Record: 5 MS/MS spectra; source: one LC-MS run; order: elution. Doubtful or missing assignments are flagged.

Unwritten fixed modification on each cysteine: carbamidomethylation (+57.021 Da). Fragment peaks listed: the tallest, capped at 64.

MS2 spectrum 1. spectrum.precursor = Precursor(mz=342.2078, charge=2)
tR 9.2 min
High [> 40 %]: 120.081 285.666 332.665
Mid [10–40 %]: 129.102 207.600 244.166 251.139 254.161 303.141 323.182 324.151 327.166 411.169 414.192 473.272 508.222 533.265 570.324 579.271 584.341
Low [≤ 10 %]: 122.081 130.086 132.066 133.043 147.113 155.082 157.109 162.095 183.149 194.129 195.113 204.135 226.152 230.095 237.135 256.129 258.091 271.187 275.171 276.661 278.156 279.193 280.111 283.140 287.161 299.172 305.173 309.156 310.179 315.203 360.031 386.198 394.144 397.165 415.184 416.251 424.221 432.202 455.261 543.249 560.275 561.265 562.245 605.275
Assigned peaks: 147.11 -> y1, 244.17 -> y2, 315.20 -> y3, 416.25 -> y4, 473.27 -> y5, 570.32 -> y6, 285.67 -> y6++, 129.10 -> y1-H2O, 130.09 -> y1-NH3, 455.26 -> y5-H2O, 276.66 -> y6-H2O++, 183.15 -> a2, 256.13 -> int(PGT), 327.17 -> int(PGTA), 424.22 -> int(PGTAP)
Leading candidate: LPGTAPK
How sure: very high
Close rivals: -
Precursor mass error: -0.5 ppm
Share of listed intensity explained: 28%
Order not fixed by the main ion series: none

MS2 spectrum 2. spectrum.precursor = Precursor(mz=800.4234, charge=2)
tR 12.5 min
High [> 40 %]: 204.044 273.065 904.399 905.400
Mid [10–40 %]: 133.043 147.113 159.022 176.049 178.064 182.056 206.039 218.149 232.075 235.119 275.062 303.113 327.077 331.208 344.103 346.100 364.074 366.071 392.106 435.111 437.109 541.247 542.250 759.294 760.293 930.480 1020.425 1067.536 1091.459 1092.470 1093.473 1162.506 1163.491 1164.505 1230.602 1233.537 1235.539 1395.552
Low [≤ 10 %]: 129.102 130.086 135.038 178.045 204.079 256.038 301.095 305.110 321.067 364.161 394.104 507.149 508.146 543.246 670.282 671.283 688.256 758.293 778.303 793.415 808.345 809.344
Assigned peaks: 331.21 -> y3, 793.42 -> y7, 930.48 -> y8, 1067.54 -> y9, 1230.60 -> y10
Leading candidate: KAAVYHHFISDGVR
How sure: high
Close rivals: -
Precursor mass error: +0.3 ppm
Share of listed intensity explained: 8%
Order not fixed by the main ion series: K1-V4, F8-D11, G12-R14

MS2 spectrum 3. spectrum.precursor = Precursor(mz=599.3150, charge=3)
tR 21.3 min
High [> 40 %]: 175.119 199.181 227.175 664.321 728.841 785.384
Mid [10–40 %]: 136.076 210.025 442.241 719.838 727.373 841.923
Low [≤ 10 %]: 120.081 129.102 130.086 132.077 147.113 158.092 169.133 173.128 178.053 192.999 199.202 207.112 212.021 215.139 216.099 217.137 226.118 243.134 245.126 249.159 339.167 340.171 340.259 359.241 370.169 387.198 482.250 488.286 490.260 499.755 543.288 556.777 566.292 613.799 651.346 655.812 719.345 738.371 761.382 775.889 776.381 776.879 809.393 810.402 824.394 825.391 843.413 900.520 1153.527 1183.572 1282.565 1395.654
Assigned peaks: 175.12 -> y1, 387.20 -> y3, 543.29 -> y5, 482.25 -> y8++, 728.84 -> y13++, 785.38 -> y14++, 841.92 -> y15++, 227.18 -> b2, 340.26 -> b3, 158.09 -> y1-NH3, 370.17 -> y3-NH3, 719.84 -> y13-H2O++, 776.38 -> y14-H2O++, 776.88 -> y14-NH3++, 199.18 -> a2, 216.10 -> int(GAS), 136.08 -> imm(Y)
Leading candidate: LLIYGASN(deam)RYTGVPDR
How sure: high
Close rivals: -
Precursor mass error: -1.8 ppm
Share of listed intensity explained: 62%
Order not fixed by the main ion series: Y4-N8, R9-T11, G12-V13, P14-D15

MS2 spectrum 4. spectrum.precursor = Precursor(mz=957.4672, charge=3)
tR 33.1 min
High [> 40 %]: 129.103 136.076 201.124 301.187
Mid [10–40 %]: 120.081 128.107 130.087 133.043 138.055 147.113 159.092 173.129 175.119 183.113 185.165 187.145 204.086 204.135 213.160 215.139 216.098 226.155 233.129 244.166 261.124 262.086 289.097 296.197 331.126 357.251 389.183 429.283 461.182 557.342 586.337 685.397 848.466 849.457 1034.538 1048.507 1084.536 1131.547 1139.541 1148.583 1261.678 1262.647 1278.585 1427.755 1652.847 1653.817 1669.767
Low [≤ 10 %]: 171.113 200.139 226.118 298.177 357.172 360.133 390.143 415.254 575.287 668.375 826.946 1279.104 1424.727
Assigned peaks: 147.11 -> y1, 204.14 -> y2, 301.19 -> y3, 429.28 -> y4, 557.34 -> y5, 685.40 -> y6, 848.47 -> y7, 1034.54 -> y8, 1148.58 -> y9, 1261.68 -> y10, 1424.73 -> y11, 1653.82 -> y13, 1084.54 -> y18++, 1279.10 -> y21++, 201.12 -> b2, 415.25 -> b4, 575.29 -> b5, 129.10 -> y1-H2O, 130.09 -> y1-NH3, 668.38 -> y6-NH3, 1131.55 -> y9-NH3, 1139.54 -> y19-H2O++, 183.11 -> b2-H2O, 296.20 -> b3-H2O, 173.13 -> a2, 187.15 -> int(TI-CO), 215.14 -> int(TI), 216.10 -> int(SQ), 226.16 -> int(KP), 262.09 -> int(TC), 289.10 -> int(CQ), 331.13 -> int(SQD), 360.13 -> int(CQA), 390.14 -> int(TCQ), 461.18 -> int(TCQA), 133.04 -> imm(C(cam)), 136.08 -> imm(Y), 159.09 -> imm(W)
Leading candidate: VTITCQASQDIS(fo)NYLNWYQQKPGK
How sure: moderate
Close rivals: VTITCQAS(fo)QDISNYLNWYQQKPGK, very low
Too few site-determining ions to place the modification firmly.

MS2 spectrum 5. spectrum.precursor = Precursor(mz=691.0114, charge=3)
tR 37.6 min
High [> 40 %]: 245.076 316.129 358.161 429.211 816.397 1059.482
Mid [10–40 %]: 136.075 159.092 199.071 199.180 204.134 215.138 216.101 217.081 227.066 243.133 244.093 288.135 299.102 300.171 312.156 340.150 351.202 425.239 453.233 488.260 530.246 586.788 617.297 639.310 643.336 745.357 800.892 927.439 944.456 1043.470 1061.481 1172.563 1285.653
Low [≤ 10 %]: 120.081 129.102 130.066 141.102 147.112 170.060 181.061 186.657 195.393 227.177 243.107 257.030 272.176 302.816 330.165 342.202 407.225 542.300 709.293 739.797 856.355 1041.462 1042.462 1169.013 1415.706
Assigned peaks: 147.11 -> y1, 204.13 -> y2, 351.20 -> y3, 488.26 -> y4, 617.30 -> y5, 745.36 -> y6, 816.40 -> y7, 944.46 -> y8, 1059.48 -> y9, 530.25 -> y9++, 1172.56 -> y10, 586.79 -> y10++, 1285.65 -> y11, 643.34 -> y11++, 800.89 -> y13++, 245.08 -> b2, 358.16 -> b3, 129.10 -> y1-H2O, 927.44 -> y8-NH3, 1041.46 -> y9-H2O, 1042.46 -> y9-NH3, 227.07 -> b2-H2O, 340.15 -> b3-H2O, 453.23 -> b4-H2O, 639.31 -> b5-H2O, 217.08 -> a2, 330.17 -> a3, 199.18 -> int(LI-CO), 215.14 -> int(EL-CO), 227.18 -> int(LI), 243.13 -> int(EL), 244.09 -> int(N(deam)Q), 272.18 -> int(IW-CO), 288.14 -> int(WE-CO), 300.17 -> int(IW), 316.13 -> int(WE), 342.20 -> int(DLI), 429.21 -> int(IWE), 542.30 -> int(LIWE), 120.08 -> imm(F), 159.09 -> imm(W), 1043.47 -> y9-NH3 13C
Leading candidate: EDLIWELLN(deam)QAQEHFGK
How sure: very high
Close rivals: -
Precursor mass error: +3.2 ppm
Share of listed intensity explained: 80%
Order not fixed by the main ion series: E1-D2, W5-E6

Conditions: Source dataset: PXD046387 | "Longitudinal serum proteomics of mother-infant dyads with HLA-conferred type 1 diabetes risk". The sample derives from Homo sapiens. Serum proteomes were profiled longitudinally in mother-infant dyads with HLA-conferred type 1 diabetes susceptibility, where infants were weaned to extensively hydrolyzed or regular infant formula. Maternal samples were taken in pregnancy, at delivery and postpartum, and infant samples from cord blood onward, to study feeding effects, dyad correlations and perinatal and age-related changes. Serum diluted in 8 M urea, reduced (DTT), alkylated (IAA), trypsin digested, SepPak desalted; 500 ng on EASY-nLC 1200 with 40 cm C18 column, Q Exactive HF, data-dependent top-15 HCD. Digested with trypsin. Note that the data were acquired on Q Exactive HF with HCD fragmentation.